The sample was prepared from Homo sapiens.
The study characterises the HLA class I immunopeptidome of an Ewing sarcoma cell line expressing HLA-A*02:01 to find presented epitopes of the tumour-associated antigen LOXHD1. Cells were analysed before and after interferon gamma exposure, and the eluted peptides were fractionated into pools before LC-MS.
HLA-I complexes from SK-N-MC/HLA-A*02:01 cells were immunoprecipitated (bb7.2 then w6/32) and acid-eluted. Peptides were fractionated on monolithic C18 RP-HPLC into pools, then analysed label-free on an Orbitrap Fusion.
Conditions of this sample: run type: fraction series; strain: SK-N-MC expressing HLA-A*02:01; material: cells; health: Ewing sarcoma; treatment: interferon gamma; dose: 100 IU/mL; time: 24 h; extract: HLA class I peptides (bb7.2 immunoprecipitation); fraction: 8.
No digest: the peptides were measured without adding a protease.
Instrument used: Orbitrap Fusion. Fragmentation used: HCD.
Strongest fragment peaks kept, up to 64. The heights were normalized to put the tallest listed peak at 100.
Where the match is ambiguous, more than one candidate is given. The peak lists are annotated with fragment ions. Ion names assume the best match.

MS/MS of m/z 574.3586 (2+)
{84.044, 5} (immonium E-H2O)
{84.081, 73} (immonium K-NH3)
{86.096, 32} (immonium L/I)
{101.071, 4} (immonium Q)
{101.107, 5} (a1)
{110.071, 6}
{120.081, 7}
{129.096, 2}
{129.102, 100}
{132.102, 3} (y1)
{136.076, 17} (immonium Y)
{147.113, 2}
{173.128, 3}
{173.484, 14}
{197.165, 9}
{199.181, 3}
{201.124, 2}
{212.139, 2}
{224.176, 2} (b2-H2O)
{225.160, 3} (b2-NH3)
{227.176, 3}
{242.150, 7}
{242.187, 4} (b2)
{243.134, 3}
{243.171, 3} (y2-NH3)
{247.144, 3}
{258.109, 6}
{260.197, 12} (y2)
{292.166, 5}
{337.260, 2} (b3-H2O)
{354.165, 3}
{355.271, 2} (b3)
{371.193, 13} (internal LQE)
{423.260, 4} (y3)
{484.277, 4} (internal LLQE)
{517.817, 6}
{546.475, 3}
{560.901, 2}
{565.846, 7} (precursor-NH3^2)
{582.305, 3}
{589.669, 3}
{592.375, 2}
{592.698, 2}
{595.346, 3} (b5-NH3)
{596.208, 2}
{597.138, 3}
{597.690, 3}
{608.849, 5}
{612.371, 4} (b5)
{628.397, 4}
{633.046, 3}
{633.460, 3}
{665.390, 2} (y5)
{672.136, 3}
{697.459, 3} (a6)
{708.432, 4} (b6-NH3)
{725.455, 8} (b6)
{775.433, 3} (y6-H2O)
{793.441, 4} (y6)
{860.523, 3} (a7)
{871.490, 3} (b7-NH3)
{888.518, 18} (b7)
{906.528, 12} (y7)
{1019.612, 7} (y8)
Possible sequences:
1) KLLQELYKL	almost certain, 99%
Formula: C55H94N12O14
Monoisotopic mass: 1146.7012 Da
Intensity explained: 54%
Bonds covered: 8 of 8
From protein: CCR4-NOT transcription complex subunit 4 (CNOT4, O95628)
Protein positions: 239-247
Measured neutral mass: 1146.703 Da